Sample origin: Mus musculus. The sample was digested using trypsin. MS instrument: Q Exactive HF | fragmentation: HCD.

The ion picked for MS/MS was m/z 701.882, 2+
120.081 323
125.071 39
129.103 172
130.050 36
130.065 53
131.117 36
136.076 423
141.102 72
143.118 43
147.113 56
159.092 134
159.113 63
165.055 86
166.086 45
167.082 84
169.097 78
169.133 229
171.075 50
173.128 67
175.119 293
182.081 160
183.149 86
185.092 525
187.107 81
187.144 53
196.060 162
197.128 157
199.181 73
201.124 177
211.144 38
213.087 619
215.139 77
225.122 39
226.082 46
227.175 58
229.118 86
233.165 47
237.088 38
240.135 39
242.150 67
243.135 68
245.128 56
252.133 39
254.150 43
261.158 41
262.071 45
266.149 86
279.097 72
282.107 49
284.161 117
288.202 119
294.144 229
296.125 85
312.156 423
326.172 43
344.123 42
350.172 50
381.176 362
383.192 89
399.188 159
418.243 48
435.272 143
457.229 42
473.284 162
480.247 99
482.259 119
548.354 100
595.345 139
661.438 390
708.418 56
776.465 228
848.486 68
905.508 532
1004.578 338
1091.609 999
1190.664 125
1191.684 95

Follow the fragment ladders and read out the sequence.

Given a precursor m/z of 701.882 and a charge of 2+, the neutral mass equals 1401.749 Da.

From the C-terminus, the y series, with water plus one proton (19.018) as its origin:
y1 175.119: +156.101 = R
y2 288.202: +113.083 = L/I
y3 435.272: +147.070 = F
y4 548.354: +113.082 = L/I
y5 661.438: +113.084 = L/I
y6 776.465: +115.027 = D
y7 905.508: +129.043 = E
y8 1004.578: +99.070 = V
y9 1091.609: +87.031 = S
From the last y ion to the whole peptide (MH+): 311.15 = a gap, not read here

b fragments, read from the N-terminus, starting with one proton (1.007):
b2 213.087: +212.080 = a gap, perhaps D + P
b3 312.156: +99.069 = V
b4 399.188: +87.032 = S

Together the steps give <212.080>VSVEDLLFLR, with each open stretch written as its mass. Each L may be isoleucine.

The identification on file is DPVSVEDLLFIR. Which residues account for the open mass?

- DP: calculated 212.080, observed 212.080
The peptide's calculated mass is 1401.750 Da.

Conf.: firm
Fragment ions: 120.081: Imm-F, 159.113: int. VS-CO, 169.097: int. VS-H2O, 169.133: int. PV-CO, 175.119: y1, 185.092: a2, 187.107: int. VS, 197.128: int. PV, 199.181: int. LL-CO, 201.124: int. VE-CO, 213.087: b2, 227.175: int. LL, 229.118: int. VE, 233.165: int. LF-CO, 261.158: int. LF, 284.161: a3, 288.202: y2, 294.144: b3-H2O, 312.156: b3, 381.176: b4-H2O, 399.188: b4, 418.243: y3-NH3, 435.272: y3, 457.229: int. VEDL, 480.247: b5-H2O, 548.354: y4, 661.438: y5, 776.465: y6, 905.508: y7, 1004.578: y8, 1091.609: y9